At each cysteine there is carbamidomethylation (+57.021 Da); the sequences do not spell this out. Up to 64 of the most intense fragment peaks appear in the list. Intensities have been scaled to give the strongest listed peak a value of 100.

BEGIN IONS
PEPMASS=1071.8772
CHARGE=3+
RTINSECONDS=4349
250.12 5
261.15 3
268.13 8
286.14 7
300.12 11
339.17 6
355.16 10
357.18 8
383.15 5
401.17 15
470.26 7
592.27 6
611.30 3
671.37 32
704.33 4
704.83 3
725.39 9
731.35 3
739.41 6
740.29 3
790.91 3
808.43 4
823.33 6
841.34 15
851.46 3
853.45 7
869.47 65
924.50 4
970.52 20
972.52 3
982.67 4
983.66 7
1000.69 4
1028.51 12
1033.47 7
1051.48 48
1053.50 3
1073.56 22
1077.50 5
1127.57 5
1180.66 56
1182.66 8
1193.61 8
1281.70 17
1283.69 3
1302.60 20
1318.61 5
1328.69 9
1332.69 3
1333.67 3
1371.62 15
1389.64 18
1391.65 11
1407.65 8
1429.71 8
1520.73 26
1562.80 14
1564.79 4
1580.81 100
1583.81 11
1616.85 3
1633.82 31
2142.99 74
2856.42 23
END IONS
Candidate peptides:
1. GDSNQHTTPLPTSALLPSDTPITPTPEQIGK (confidence 0.90)
Mods: none
Elemental formula: C139H225N37O50
Monoisotopic mass: 3212.6201 Da
Intensity explained: 65%
Backbone bonds with an ion: 11 of 30
Measured neutral mass: 3212.610 Da
Stretches of unproven order: G1-T7, P9-L10, P11-A14, P17-D19, P21-I22, P24-T25, P26-K31
Explained peaks: 268.13 is internal-PTS-H2O, 286.14 is internal-PTS, 300.12 is internal-PSD, 355.16 is internal-PEQ, 357.18 is internal-PTSA, 401.17 is internal-PSDT, 470.26 is internal-PTSAL, 671.37 is y6, 704.33 is b14 2+, 740.29 is b7, 790.91 is y15 2+, 823.33 is b8-H2O, 841.34 is b8, 851.46 is y8-H2O, 869.47 is y8, 970.52 is y9, 1033.47 is b10-H2O, 1051.48 is b10, 1073.56 is y21-NH3 2+, 1180.66 is y11, 1281.70 is y12, 1318.61 is b13-H2O, 1389.64 is b14-H2O, 1407.65 is b14, 1520.73 is b15, 1562.80 is y15-H2O, 1580.81 is y15, 1633.82 is b16

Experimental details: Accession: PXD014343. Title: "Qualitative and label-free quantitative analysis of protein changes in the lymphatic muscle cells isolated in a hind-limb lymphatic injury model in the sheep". Taxonomy: Ovis aries. Sample conditions: material: primary lymphatic muscle cells (cultured); medium: DMEM high glucose with 10% fetal bovine serum; pooling: cells pooled from three sheep by leg of origin. Protease: trypsin. Instrument used: Q Exactive.